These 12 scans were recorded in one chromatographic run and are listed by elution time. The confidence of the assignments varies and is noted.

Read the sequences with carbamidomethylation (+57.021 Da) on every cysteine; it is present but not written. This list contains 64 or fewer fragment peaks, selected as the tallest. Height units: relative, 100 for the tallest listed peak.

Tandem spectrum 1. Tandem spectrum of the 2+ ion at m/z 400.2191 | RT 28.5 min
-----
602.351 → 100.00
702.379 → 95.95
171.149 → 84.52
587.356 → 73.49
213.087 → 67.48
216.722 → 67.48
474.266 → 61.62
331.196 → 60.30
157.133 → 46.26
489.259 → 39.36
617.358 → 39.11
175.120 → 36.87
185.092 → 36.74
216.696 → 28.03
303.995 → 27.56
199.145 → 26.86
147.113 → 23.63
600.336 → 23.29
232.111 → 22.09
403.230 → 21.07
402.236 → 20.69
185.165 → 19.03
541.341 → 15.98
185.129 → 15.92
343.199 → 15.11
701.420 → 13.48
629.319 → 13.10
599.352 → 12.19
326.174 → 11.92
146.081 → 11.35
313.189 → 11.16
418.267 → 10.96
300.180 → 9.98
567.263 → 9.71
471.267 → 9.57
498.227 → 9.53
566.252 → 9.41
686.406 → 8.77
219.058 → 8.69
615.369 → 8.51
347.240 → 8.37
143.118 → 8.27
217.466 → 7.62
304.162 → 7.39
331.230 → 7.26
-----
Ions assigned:
y1 175.120
y2 304.162
y3 403.230
y4 474.266
y5 587.356
y6 702.379
b2 213.087
b3 326.174
a2 185.092
Possible identities: {"PDLAVER": "confident"}
PTMs: none | Formula: C34H58N10O12 | Error: +0.1 ppm | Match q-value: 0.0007 | Order taken from the database: none

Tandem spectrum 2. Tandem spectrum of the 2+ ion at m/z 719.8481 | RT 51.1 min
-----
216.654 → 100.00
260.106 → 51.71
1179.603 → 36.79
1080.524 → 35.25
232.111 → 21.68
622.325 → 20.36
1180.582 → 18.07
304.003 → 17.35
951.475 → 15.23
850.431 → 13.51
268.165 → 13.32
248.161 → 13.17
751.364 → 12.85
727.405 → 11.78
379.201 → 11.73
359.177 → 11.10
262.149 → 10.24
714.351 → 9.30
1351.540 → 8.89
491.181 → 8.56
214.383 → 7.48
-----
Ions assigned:
y2 248.161
y3 379.201
y6 622.325
y7 751.364
y8 850.431
y9 951.475
y10 1080.524
y11 1179.603
b2 260.106
b3 359.177
a2 232.111
Possible identities: {"VCVETVESGVMTK": "confident"}
PTMs: only the fixed ones | Formula: C59H103N15O22S2 | Error: -1.9 ppm | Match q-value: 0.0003 | Source protein: Isocitrate dehydrogenase [NADP] (idh2, Q7ZUP6) | Order taken from the database: V1-C2, S8-V10, T12-K13

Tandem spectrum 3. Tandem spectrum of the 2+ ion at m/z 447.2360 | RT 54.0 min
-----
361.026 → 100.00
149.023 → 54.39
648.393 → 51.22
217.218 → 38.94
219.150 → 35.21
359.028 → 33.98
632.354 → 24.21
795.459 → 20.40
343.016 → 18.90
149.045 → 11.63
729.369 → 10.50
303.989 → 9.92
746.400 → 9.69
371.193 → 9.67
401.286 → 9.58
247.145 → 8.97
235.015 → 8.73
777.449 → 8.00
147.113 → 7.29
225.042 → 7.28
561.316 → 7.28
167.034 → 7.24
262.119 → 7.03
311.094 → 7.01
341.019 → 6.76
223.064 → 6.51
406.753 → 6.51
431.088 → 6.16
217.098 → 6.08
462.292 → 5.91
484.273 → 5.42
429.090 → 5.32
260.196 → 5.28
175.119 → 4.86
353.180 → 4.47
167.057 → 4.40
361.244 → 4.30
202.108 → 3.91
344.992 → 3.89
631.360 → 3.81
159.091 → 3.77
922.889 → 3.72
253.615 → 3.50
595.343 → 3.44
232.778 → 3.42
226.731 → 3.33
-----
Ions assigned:
y1 175.119
y3 401.286
y4 561.316
y5 632.354
y6 746.400
b2 262.119
y6-NH3 729.369
Possible identities: {"FNACLLR": "probable"}
PTMs: only the fixed ones | Formula: C39H64N12O10S | Error: -1.6 ppm | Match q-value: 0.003 | Source protein: NADH dehydrogenase [ubiquinone] 1 beta subcomplex subunit 9 (ndufb9, Q567Y4) | Order taken from the database: none

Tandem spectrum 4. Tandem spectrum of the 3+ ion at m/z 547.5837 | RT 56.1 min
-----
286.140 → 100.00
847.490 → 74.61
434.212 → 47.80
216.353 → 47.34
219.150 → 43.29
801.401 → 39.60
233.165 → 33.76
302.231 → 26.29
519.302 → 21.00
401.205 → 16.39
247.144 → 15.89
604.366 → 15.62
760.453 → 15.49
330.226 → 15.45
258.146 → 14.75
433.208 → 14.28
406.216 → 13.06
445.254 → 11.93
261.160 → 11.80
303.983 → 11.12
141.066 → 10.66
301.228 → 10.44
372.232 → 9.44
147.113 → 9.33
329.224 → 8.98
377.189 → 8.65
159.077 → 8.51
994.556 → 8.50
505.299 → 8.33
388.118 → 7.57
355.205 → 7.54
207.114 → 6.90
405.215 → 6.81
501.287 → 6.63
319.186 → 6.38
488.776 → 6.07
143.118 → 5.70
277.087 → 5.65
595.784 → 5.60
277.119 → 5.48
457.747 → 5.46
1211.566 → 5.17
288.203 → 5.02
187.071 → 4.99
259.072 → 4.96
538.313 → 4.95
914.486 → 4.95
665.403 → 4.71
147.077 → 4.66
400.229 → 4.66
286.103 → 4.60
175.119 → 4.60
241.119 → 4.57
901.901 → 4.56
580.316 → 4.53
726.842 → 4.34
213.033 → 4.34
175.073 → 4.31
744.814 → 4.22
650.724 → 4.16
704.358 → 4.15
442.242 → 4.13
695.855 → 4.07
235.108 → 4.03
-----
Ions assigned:
y1 175.119
y7 801.401
y7 2+ 401.205
y8 914.486
y8 2+ 457.747
y10 2+ 595.784
b2 175.073
a2 147.077
Possible identities: {"SSFEEM(+15.99)LPGTHFSR": "probable"}
PTMs: oxidation on M6 | Formula: C71H105N19O24S | Error: -0.5 ppm | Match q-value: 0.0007 | Source protein: 2-oxoglutarate dehydrogenase complex component E1 isoform X1 (ogdhb, A0AC58GNM5) | Order taken from the database: F3-E4, E5-M6, P8-S13
Likely co-fragmented peptide: VFSGVVSTGLK, charge 2, m/z 547.32; its peaks: y1 147.113, b2 247.144, y5 505.299, y6 604.366, y8 760.453, y9 847.490, y10 994.556

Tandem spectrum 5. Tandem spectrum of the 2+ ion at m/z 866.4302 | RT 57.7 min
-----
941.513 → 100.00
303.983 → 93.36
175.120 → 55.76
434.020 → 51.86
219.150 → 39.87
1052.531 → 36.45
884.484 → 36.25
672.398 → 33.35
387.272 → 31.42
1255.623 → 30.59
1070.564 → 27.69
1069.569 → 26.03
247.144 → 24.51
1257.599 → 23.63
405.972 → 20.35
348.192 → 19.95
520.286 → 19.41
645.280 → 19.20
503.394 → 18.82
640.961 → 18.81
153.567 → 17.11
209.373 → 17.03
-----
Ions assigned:
y1 175.120
y3 387.272
y6 672.398
y8 884.484
y9 941.513
y10 1069.569
y12 1255.623
b2 247.144
b3 348.192
y10-NH3 1052.531
b6-H2O 645.280
a2 219.150
y10 isotope 1070.564
Possible identities: {"VFTEGEQGPDGEVLVR": "confident"}
PTMs: none | Formula: C75H118N20O27 | Error: -1.0 ppm | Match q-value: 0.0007 | Source protein: Neural cell adhesion molecule 1b isoform X8 (ncam1b, A0AB32T3S8) | Order taken from the database: V1-F2, G5-E6, P9-D10, G11-V13, L14-V15

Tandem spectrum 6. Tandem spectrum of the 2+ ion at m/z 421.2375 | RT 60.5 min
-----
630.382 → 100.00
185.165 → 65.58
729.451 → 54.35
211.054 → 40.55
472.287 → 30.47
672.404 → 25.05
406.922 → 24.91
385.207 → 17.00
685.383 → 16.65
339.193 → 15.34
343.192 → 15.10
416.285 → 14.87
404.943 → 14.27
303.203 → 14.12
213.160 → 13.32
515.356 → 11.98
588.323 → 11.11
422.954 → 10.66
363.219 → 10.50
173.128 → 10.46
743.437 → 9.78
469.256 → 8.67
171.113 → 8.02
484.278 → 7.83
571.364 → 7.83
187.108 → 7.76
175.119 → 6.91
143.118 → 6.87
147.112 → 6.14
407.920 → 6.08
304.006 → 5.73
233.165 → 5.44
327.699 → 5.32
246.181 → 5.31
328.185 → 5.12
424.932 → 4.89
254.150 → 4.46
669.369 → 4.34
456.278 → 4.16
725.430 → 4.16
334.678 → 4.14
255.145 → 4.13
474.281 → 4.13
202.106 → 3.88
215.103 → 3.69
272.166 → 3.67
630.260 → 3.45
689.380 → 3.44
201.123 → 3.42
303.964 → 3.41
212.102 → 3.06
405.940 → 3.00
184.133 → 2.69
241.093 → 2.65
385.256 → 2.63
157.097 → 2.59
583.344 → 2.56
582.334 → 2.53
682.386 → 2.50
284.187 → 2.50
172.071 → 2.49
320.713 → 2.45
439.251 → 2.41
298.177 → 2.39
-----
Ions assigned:
y1 175.119
y3 474.281
y4 588.323
y5 685.383
y5 2+ 343.192
b2 157.097
b3 254.150
y5-NH3 2+ 334.678
Possible identities: {"GVPNLWR": "likely"}
Likely co-fragmented peptide: IVDVLGVK, charge 2, m/z 421.77; its peaks: y1 147.112, b2 213.160, y2 246.181, y3 303.203, b3 328.185, y4 416.285, y5 515.356, y6 630.382, y7 729.451

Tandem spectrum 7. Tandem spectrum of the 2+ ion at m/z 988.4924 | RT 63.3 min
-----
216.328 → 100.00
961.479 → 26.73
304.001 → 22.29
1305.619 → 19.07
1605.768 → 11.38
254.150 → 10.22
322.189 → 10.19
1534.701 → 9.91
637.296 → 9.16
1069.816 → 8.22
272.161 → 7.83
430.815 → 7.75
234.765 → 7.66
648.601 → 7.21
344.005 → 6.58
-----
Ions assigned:
y2 322.189
y5 637.296
y8 961.479
y11 1305.619
y14 1534.701
y15 1605.768
b3 272.161
b3-H2O 254.150
Possible identities: {"ALSVAGTADTQPQVAEDFR": "probable"}
PTMs: none | Formula: C84H134N24O31 | Error: +2.8 ppm | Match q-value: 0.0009 | Source protein: Phosphatidylinositol 4,5-bisphosphate 5-phosphatase A (inpp5jb, A0A8M1RLT2) | Order taken from the database: A1-S3, G6-A8, D9-Q11, P12-V14, A15-D17, F18-R19

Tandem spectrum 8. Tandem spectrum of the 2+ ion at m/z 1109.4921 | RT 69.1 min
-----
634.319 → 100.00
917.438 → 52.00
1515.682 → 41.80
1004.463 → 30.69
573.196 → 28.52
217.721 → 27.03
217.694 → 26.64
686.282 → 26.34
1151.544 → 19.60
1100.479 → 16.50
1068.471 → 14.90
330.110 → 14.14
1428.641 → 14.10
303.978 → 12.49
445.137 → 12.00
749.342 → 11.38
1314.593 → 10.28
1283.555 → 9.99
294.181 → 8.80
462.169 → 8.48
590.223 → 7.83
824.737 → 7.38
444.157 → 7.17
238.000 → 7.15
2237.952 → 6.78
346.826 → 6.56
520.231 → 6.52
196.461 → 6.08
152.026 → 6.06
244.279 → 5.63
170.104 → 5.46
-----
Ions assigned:
y2 294.181
y5 634.319
y6 749.342
y8 917.438
y9 1004.463
y10 1151.544
y11 1314.593
y13 1428.641
y14 1515.682
b4 462.169
b5 590.223
y4-NH3 520.231
b3-NH3 330.110
b4-H2O 444.157
b4-NH3 445.137
b5-NH3 573.196
b6-NH3 686.282
b12-H2O 1283.555
p-H2O 2+ 1100.479
Possible identities: {"QAM(+15.99)DQISGGYFSPADPDQFK": "confident"}
PTMs: oxidation on M3 | Formula: C97H140N24O34S | Error: +0.5 ppm | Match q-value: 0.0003 | Source protein: Phosphorylase, glycogen, muscle b isoform X1 (pygmb, A0AC58FYK6) | Order taken from the database: Q1-D4, P13-A14, P16-Q18, F19-K20

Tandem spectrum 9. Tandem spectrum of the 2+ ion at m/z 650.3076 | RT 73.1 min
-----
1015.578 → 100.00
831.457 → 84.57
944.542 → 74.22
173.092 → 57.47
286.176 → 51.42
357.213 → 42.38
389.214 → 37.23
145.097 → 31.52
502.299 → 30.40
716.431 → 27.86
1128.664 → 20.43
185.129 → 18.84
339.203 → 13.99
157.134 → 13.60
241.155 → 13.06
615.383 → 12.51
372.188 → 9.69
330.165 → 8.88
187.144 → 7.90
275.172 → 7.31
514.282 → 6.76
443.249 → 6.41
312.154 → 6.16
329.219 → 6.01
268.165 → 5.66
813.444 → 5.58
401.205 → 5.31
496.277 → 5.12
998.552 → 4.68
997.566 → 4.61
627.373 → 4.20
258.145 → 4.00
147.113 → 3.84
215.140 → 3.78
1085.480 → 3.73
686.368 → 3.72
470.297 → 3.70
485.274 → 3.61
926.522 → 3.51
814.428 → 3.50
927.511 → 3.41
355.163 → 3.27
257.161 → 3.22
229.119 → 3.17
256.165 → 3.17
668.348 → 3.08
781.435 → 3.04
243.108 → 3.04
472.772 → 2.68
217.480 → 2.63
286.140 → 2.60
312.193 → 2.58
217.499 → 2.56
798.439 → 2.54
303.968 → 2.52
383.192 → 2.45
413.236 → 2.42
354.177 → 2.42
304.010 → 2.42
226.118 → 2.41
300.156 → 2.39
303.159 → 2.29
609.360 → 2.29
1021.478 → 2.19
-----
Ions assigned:
y8 1085.480
b2 215.140
b3 330.165
b4 443.249
y8-CH4SO 1021.478
b3-H2O 312.154
a2 187.144
Possible identities: {"TLDLMQM(+15.99)EFR": "possible", "TLDLM(+15.99)QMEFR": "unlikely"}
The fragments leave the site open.
Source protein: Peripherin-2 (prph2a, Q66HW7)
Likely co-fragmented peptide: TAIAIDTIINQK, charge 2, m/z 650.88; its peaks: y1 147.113, b2 173.092, y2 275.172, b3 286.176, b4 357.213, y3 389.214, b5 470.297, y4 502.299, y5 615.383, b7 686.368, y6 716.431, y7 831.457, y8 944.542, y9 1015.578, y10 1128.664

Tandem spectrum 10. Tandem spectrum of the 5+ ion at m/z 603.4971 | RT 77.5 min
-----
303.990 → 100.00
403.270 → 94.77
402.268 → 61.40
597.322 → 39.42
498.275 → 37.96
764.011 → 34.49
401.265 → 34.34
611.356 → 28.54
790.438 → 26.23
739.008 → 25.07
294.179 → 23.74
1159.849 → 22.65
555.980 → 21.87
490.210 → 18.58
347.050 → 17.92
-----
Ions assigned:
y2 294.179
y4 498.275
y5 611.356
b5 597.322
b21 3+ 764.011
Possible identities: {"KIEPELQDDAEVHSHDSSTNGLIGFFK": "possible"}

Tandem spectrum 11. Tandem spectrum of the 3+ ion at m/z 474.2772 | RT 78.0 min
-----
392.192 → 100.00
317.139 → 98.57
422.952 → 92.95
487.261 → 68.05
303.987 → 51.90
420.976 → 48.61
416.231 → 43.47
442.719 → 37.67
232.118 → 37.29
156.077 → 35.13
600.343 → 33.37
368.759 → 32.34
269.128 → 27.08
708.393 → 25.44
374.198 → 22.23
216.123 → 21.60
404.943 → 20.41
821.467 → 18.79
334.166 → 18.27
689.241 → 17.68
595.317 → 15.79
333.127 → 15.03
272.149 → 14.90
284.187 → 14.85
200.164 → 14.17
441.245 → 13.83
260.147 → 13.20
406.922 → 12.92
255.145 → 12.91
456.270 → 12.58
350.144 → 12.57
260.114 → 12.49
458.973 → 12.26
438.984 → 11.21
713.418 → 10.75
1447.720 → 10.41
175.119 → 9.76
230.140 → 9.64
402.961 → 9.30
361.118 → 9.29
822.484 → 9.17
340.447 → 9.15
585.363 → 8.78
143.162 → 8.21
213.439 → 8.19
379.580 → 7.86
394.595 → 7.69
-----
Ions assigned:
y1 175.119
y4 416.231
y5 487.261
y6 600.343
y7 713.418
b6 595.317
b7 708.393
b8 821.467
y2-NH3 255.145
Possible identities: {"VPVSDPLLLAGSPR": "probable"}
PTMs: none | Formula: C64H109N17O19 | Error: +0.8 ppm | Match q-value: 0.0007 | Source protein: Potassium voltage-gated channel subfamily B member 2 (kcnb2a, A0A8M2BAM8) | Order taken from the database: V1-P6, G11-P13

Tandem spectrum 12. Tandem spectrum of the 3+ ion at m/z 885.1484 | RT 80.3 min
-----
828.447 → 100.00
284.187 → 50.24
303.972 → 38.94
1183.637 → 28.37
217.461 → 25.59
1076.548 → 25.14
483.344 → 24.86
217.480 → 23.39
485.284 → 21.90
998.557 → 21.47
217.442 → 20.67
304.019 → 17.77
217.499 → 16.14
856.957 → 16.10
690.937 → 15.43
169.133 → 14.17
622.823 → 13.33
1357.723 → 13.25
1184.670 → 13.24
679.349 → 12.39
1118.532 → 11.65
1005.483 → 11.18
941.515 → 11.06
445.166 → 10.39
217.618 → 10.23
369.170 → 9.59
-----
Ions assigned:
y7 828.447
y9 998.557
y11 1183.637
b10 1076.548
b12 2+ 622.823
b13 1357.723
b17 2+ 856.957
Possible identities: {"AVENVNQHIAPALIGQGIPVVEQEK": "probable"}
PTMs: none | Formula: C117H193N33O37 | Error: -0.1 ppm | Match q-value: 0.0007 | Source protein: phosphopyruvate hydratase (eno1b, Q6PC89) | Order taken from the database: A1-A10, P11-A12, G15-Q16, P19-K25

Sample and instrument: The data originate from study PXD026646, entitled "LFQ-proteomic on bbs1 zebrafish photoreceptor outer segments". Taxonomy: Danio rerio. The sample: material: photoreceptor outer segments (retina); genotype: wild type sibling; time: adult, 5 months; extract: sucrose gradient enriched outer segments. Protein digestion was performed with trypsin. The fragmentation method was HCD, and the measurements were made on Q Exactive HF.